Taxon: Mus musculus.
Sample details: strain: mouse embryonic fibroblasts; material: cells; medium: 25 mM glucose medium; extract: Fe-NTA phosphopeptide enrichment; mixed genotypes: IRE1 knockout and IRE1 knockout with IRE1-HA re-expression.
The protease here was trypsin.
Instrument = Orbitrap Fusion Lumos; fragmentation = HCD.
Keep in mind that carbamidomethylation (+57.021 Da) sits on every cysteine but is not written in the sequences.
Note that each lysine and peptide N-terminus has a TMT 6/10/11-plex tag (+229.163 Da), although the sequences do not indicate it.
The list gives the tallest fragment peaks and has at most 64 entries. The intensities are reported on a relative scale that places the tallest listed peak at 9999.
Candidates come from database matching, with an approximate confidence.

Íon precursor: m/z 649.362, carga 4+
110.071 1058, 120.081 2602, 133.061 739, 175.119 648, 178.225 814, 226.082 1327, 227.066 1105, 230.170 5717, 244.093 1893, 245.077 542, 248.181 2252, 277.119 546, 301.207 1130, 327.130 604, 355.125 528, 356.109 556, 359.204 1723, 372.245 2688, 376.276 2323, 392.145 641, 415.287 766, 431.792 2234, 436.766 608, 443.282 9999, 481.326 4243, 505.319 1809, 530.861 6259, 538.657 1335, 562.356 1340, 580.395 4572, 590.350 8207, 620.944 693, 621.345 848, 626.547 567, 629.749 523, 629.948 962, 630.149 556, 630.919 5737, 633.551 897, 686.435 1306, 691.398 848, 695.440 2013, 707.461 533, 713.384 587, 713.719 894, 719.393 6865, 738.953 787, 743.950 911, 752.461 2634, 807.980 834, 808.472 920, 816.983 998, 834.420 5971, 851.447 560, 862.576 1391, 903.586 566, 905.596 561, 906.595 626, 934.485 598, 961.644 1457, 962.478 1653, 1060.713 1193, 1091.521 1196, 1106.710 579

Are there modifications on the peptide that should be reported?
No.

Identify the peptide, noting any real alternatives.
AAAFEDQENETVVVKEK
Reliability: 0.99

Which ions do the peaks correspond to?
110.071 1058 unknown, 120.081 2602 imm F, 133.061 739 unknown, 175.119 648 unknown, 178.225 814 unknown, 226.082 1327 unknown, 227.066 1105 ED-H2O internal, 230.170 5717 tag ion, 244.093 1893 DQ internal, 245.077 542 ED internal, 248.181 2252 unknown, 277.119 546 FE internal, 301.207 1130 b1+, 327.130 604 unknown, 355.125 528 unknown, 356.109 556 unknown, 359.204 1723 unknown, 372.245 2688 b2+, 376.276 2323 y1+, 392.145 641 FED internal, 415.287 766 a3+, 431.792 2234 y3++, 436.766 608 unknown, 443.282 9999 b3+, 481.326 4243 y4++, 505.319 1809 y2+, 530.861 6259 y5++, 538.657 1335 unknown, 562.356 1340 a4+, 580.395 4572 y6++, 590.350 8207 b4+, 620.944 693 unknown, 621.345 848 unknown, 626.547 567 unknown, 629.749 523 unknown, 629.948 962 unknown, 630.149 556 unknown, 630.919 5737 y7++, 633.551 897 unknown, 686.435 1306 y8-H2O++, 691.398 848 a5+, 695.440 2013 y8++, 707.461 533 unknown, 713.384 587 unknown, 713.719 894 unknown, 719.393 6865 b5+, 738.953 787 unknown, 743.950 911 y9-NH3++, 752.461 2634 y9++, 807.980 834 y10-H2O++, 808.472 920 y10-NH3++, 816.983 998 y10++, 834.420 5971 b6+, 851.447 560 unknown, 862.576 1391 y3+, 903.586 566 unknown, 905.596 561 unknown, 906.595 626 unknown, 934.485 598 a7+, 961.644 1457 y4+, 962.478 1653 b7+, 1060.713 1193 y5+, 1091.521 1196 b8+, 1106.710 579 unknown

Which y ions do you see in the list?
y1, y2, y3, y4, y5, y6, y7, y8, y9 and y10.

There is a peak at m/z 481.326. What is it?
m/z 481.326 represents y4++, namely the last 4 residues (VKEK), charge 2+.

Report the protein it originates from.
Talin-1 (Tln1, P26039), residues 2477 to 2493.